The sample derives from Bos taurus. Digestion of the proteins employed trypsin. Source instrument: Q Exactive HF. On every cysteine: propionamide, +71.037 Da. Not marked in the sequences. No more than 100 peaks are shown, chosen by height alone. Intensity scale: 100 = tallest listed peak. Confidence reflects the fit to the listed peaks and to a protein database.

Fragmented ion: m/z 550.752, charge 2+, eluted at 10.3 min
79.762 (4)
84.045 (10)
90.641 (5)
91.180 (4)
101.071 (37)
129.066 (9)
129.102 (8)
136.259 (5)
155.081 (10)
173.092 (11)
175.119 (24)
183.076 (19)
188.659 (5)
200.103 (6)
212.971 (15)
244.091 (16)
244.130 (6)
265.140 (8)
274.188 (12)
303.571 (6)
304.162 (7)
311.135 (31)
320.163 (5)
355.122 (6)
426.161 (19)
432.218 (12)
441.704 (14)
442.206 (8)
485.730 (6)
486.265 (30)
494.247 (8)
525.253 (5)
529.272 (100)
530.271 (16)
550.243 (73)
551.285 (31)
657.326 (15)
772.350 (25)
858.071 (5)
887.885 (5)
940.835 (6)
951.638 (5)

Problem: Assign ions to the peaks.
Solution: y5+ (529.272), immonium Q (101.071), b3-H2O+ (311.135), y7+ (772.350), y1+ (175.119), b2-H2O+ (183.076), b4-H2O+ (426.161), QD internal (244.091), y5+ M+1 (530.271), y6+ (657.326), y8-H2O++ (441.704), y4+ (432.218), a2+ (173.092), immonium E-H2O (84.045), PG internal (155.081), GA internal (129.066), y8-H2O++ M+1 (442.206), y5++ (265.140), y2+ (304.162), AQ internal (200.103), y6-H2O++ (320.163)

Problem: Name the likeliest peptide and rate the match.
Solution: EAQDQPGAER - 0.99

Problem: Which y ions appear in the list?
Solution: y1, y2, y4, y5, y6 and y7.

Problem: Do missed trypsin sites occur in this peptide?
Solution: None.

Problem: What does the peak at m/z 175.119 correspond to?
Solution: For m/z 175.119, the assignment is y1+: the last residue (R), charge 1+.